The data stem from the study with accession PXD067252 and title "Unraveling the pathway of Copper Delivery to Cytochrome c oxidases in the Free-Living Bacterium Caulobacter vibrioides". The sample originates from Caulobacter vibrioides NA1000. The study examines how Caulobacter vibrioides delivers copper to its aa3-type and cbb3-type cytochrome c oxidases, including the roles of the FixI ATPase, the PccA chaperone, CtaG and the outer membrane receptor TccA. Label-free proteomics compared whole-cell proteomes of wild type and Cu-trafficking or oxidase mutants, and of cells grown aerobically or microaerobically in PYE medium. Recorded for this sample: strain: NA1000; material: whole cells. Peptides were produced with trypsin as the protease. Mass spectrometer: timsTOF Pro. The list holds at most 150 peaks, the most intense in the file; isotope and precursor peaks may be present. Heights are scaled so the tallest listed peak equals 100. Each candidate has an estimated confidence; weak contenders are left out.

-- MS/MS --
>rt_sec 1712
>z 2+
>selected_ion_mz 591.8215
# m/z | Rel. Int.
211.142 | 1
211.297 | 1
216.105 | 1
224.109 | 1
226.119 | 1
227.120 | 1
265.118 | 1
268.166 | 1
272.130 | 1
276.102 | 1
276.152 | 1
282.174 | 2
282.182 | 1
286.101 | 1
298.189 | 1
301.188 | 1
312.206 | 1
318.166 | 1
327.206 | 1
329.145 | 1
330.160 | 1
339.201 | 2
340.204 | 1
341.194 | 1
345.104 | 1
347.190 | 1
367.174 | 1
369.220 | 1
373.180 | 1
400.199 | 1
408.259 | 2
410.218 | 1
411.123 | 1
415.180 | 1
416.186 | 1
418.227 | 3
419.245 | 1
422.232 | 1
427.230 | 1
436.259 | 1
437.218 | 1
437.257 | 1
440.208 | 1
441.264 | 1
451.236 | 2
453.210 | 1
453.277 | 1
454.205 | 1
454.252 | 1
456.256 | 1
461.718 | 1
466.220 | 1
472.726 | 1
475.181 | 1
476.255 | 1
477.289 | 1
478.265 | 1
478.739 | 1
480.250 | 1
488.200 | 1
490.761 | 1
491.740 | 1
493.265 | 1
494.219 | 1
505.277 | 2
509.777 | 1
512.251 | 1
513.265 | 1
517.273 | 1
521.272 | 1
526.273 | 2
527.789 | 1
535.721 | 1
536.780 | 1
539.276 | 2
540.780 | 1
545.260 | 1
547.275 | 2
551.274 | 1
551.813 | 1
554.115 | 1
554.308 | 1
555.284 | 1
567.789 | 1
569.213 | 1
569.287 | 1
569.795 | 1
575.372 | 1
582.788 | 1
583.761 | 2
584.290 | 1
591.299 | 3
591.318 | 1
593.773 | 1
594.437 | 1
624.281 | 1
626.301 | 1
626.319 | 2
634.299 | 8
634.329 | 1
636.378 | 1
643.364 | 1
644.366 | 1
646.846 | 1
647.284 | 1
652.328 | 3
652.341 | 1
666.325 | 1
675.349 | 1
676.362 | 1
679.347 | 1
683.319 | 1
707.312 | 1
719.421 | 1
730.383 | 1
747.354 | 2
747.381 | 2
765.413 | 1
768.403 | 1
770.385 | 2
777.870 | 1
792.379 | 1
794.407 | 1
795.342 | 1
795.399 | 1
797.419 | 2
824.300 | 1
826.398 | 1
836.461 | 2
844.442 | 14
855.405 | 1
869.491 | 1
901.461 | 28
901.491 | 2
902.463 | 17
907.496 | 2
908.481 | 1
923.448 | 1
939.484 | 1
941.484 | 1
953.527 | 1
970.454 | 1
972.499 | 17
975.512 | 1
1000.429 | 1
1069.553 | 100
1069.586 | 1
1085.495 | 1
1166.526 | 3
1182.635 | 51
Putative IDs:
1) IPAGPLSEAAEK	99%
Modifications: none; Calculated mass: 1181.6292 Da; Matched intensity: 68%; Bonds covered: 10 of 11; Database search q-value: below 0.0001; Source protein: ATP-dependent DNA helicase recG (recG, A0A0H3C9J8); Position in protein: 250-261; Precursor neutral mass: 1181.628 Da; Stretches of unproven order: E11-K12
Peak assignments: 1069.553 y11, 1182.635 precursor, 901.461 y9, 972.499 y10, 902.463 y9 13C, 844.442 y8, 634.299 y6, 418.227 y4, 747.381 y7, 526.273 y11-H2O²⁺, 451.236 y9²⁺, 339.201 b4, 907.496 b10, 547.275 y5, 408.259 a5, 836.461 b9, 268.166 internal GPL, 765.413 b8, 330.160 y3-NH3, 636.378 b7, 226.119 internal PAG, 276.152 y2, 282.182 b3, 436.259 b5, 211.142 b2, 347.190 y3